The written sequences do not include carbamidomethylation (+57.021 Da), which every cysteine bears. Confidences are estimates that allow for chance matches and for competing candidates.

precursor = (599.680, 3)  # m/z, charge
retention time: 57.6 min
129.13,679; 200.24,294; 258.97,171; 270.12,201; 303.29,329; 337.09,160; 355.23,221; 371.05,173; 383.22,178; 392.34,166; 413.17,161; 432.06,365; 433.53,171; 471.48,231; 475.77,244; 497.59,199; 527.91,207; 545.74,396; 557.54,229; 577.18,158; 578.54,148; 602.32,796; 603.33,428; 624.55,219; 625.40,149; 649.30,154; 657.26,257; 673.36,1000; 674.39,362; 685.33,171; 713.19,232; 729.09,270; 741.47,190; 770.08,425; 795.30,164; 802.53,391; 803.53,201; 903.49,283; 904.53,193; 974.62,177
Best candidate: IKLLGVAQATEAGIEQR
Chance of being right: 99%
Formula: C78H137N23O25 | Explained intensity: 42% | Precursor neutral mass: 1796.018 Da | Residues the ladder does not order: I1-L3, L4-V6, A7-Q8, G13-I14, Q16-R17
Fragment annotation: y2 at 303.29, y3 at 432.06, y5 at 602.32, y6 at 673.36, y7 at 802.53, y8 at 903.49, y9 at 974.62, b3 at 355.23, b6 at 624.55, y11-18^2+ at 578.54, y6 isotope at 674.39, y7 isotope at 803.53, y8 isotope at 904.53

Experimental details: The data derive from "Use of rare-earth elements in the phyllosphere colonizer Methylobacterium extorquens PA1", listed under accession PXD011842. Sampled organism(s): Methylorubrum extorquens PA1. Conditions of this sample: strain: PA1; material: bacterial cells. Digestion of the proteins employed trypsin. Which instrument and fragmentation? Orbitrap Fusion and HCD. Fragments were measured at unit resolution, so match them within 0.5 m/z.